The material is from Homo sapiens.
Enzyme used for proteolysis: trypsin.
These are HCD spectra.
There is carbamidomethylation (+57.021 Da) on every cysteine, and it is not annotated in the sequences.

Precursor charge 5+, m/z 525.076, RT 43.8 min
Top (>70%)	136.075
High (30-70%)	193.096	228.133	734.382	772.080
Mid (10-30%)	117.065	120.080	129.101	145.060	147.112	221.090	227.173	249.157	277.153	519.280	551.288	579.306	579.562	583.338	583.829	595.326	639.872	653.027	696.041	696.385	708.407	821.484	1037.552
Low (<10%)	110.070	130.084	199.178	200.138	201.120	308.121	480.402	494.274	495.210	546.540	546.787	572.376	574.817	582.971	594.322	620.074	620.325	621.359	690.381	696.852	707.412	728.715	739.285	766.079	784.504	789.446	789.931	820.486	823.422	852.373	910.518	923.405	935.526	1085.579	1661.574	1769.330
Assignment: SGYIDEHELDALLKDLYEKNKK - 99%
Explained intensity: 42%
Protein match: Calretinin (CALB2, P22676)
Protein positions: 212-233
Taxon: Homo sapiens
Measured neutral mass: 2620.344 Da
Stretches of unproven order: S1-G2, E8-L9, D10-L12, D15-K21
Interpreted peaks:
110.070 → imm(H)
117.065 → a2
129.101 → y1-H2O
130.084 → y1-NH3
136.075 → imm(Y)
145.060 → b2
147.112 → y1
308.121 → b3
519.280 → y8(2+)
574.817 → y9-NH3(2+)
583.338 → y9(2+)
639.872 → y10(2+)
653.027 → y16(3+)
696.041 → y17(3+)
734.382 → y18(3+)
772.080 → y19(3+)
789.446 → y13(2+)
910.518 → y15(2+)
1037.552 → y8